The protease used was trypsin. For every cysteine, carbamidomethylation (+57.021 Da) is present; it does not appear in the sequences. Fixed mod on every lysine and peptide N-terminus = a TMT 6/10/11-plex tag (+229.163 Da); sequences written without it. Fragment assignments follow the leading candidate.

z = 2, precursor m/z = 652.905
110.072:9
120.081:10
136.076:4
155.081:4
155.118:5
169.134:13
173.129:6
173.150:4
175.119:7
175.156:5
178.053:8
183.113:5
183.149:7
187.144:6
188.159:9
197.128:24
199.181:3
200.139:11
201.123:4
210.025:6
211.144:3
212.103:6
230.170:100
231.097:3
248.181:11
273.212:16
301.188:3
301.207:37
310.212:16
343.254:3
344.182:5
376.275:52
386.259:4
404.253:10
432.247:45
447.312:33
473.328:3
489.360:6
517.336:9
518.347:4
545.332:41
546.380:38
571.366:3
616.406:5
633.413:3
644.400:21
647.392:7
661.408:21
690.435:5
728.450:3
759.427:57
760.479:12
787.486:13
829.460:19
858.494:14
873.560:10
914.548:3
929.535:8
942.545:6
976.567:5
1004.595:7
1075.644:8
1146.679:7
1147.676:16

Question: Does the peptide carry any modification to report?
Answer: No modifications to list.

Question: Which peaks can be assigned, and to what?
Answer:
| m/z | ion |
|---|---|
| 230.170 | whole tag |
| 273.212 | a1 |
| 301.207 | b1 |
| 376.275 | y1 |
| 404.253 | a2 |
| 432.247 | b2 |
| 447.312 | y2 |
| 517.336 | a3 |
| 545.332 | b3 |
| 546.380 | y3 |
| 616.406 | a4 |
| 644.400 | b4 |
| 661.408 | y4 |
| 759.427 | b5 |
| 760.479 | y5 |
| 858.494 | b6 |
| 873.560 | y6 |
| 929.535 | b7 |
| 1004.595 | y7 |

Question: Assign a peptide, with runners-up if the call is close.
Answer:
#1 AMLVDVAK [99%]